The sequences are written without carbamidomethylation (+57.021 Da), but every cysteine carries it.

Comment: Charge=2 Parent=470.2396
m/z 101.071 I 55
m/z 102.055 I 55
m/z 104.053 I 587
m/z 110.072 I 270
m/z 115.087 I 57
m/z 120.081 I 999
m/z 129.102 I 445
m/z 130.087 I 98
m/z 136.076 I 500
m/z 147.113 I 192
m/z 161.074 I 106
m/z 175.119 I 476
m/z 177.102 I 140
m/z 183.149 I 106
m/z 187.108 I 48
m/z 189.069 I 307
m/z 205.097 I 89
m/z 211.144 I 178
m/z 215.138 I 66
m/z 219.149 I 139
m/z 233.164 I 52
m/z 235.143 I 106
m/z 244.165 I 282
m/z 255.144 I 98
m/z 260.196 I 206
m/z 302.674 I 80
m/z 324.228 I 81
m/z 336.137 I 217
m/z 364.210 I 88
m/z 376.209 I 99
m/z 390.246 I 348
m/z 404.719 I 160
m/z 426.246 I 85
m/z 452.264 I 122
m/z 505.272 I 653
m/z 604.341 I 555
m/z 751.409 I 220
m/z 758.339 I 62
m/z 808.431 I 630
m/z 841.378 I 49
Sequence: MGFVDSKR
Assignment confidence: 99%
Modified residues: none; Theoretical neutral mass: 938.4644 Da; Precursor mass error: +0.3 ppm; Matched intensity: 62%; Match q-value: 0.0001; Source protein: Dipeptidyl peptidase 4 (Dpp4, P28843); Neutral mass: 938.465 Da; Order taken from the database: S6-K7
Annotation:
120.081: imm. F
505.272: y4
808.431: y7
104.053: imm. M
604.341: y5
175.119: y1
390.246: y3
189.069: b2
751.409: y6
336.137: b3
404.719: y7^2+
177.102: internal GF-CO
161.074: a2
376.209: y6^2+
205.097: internal GF
302.674: y5^2+

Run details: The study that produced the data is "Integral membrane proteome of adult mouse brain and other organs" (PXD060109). The biological source of the sample is Mus musculus. Recorded for this sample: genotype: wild type; material: intestine; extract: integral membrane fraction (carbonate-extracted); time: adult. Enzyme: trypsin.